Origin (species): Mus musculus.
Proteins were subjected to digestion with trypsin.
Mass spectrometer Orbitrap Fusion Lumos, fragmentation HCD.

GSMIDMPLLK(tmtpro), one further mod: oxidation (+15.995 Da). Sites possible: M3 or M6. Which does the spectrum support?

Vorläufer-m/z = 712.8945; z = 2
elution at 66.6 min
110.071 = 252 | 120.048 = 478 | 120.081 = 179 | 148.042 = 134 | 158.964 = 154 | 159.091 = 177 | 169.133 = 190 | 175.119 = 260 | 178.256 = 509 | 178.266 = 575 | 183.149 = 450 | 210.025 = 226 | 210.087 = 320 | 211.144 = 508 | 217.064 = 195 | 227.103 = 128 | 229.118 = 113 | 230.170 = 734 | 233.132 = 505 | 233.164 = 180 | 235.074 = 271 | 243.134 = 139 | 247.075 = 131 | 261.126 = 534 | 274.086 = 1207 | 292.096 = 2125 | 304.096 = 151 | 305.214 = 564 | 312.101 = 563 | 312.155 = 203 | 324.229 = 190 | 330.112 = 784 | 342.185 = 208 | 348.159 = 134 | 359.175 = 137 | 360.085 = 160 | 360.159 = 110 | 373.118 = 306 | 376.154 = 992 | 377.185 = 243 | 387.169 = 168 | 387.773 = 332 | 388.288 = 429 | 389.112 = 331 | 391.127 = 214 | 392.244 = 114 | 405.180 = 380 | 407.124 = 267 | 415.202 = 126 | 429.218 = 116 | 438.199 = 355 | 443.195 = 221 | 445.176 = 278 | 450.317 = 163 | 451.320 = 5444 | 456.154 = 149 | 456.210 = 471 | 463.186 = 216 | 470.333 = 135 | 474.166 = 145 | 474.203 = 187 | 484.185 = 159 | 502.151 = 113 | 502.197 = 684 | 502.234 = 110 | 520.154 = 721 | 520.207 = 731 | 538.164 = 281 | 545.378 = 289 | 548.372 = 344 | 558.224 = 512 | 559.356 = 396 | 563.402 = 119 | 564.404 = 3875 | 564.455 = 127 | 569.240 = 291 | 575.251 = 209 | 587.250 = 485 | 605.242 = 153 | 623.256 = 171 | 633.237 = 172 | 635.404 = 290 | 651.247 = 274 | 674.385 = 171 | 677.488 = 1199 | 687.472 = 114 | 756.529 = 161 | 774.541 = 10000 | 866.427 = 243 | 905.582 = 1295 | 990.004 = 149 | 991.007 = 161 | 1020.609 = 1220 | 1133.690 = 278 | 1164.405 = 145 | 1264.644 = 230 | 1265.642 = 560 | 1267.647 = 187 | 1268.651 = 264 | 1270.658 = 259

The fragment evidence, b(3) at 292.096, y(5) at 905.582 and y(6) at 1020.609, agrees with M3 but not with M6. The modification is assigned to M3: GSM(ox)IDMPLLK(tmtpro).

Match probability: 99%
Annotation: 183.15 -> int(PL-CO); 211.14 -> int(PL); 217.06 -> int(SM(ox)-H2O); 229.12 -> int(ID); 233.13 -> int(M(ox)I-CO); 235.07 -> int(SM(ox)); 247.08 -> int(DM); 261.13 -> int(M(ox)I); 274.09 -> b(3)-H2O; 292.10 -> b(3); 305.21 -> intact tag; 324.23 -> int(PLL); 342.19 -> int(MPL); 348.16 -> int(SM(ox)I); 360.16 -> int(IDM); 376.15 -> int(M(ox)ID); 377.19 -> a(4); 387.17 -> b(4)-H2O; 405.18 -> b(4); 451.32 -> y(1); 456.21 -> b(5)-CH4SO; 463.19 -> int(SM(ox)ID); 502.20 -> b(5)-H2O; 520.21 -> b(5); 564.40 -> y(2); 587.25 -> b(6)-CH4SO; 623.26 -> a(6); 633.24 -> b(6)-H2O; 651.25 -> b(6); 677.49 -> y(3); 756.53 -> y(4)-H2O; 774.54 -> y(4); 905.58 -> y(5); 1020.61 -> y(6); 1133.69 -> y(7)